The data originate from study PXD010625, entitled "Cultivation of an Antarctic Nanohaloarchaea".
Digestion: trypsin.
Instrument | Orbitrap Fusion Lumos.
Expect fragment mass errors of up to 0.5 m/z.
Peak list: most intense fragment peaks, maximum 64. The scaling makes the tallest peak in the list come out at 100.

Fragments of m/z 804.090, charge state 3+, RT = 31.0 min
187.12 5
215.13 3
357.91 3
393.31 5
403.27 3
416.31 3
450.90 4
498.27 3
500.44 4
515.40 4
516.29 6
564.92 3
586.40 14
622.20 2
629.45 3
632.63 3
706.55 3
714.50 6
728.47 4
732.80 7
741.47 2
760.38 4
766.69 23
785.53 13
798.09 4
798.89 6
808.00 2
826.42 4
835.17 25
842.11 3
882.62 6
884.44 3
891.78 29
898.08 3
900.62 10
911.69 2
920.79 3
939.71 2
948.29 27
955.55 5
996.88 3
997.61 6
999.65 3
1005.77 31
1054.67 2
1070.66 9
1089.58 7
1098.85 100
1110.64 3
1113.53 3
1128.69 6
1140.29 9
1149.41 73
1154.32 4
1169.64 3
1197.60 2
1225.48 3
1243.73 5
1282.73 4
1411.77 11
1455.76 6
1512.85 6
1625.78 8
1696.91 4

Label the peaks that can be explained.
416.31 → y3 +LQR
515.40 → y4 +V
586.40 → y5 +A
714.50 → y6 +K
357.91 → y6++
785.53 → y7 +A
393.31 → y7++
900.62 → y8 +D
450.90 → y8++
999.65 → y9 +V
500.44 → y9++
1128.69 → y10 +E
564.92 → y10++
1243.73 → y11 +D
1455.76 → y13 +PD
728.47 → y13++
835.17 → y15++ +GR
891.78 → y16++ +I
948.29 → y17++ +I
1005.77 → y18++ +D
1098.85 → y20++ +GE
1149.41 → y21++ +T
766.69 → y21+++
215.13 → b2 +IT
516.29 → b5 +GED
629.45 → b6 +I
955.55 → b9 +IGR
1282.73 → b12 +PDD
1411.77 → b13 +E
706.55 → b13++
1625.78 → b15 +VD
1696.91 → b16 +A
1054.67 → b20++
1110.64 → y10-H2O
1089.58 → y20-H2O++
1140.29 → y21-H2O++
187.12 → a2

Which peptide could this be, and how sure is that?
ITGEDIIGRPDDEVDAKAVLQR
Confidence in the match: almost certain, 99%

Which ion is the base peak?
m/z 1098.85 corresponds to y20++, i.e. the last 20 residues (GEDIIGRPDDEVDAKAVLQR), charge 2+.

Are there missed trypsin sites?
Uncut after K17; total 1.

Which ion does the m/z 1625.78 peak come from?
At m/z 1625.78: b15, corresponding to the first 15 residues (ITGEDIIGRPDDEVD), charge 1+.

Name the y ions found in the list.
y3, y4, y5, y6, y7, y8, y9, y10, y11, y13, y15, y16, y17, y18, y20 and y21.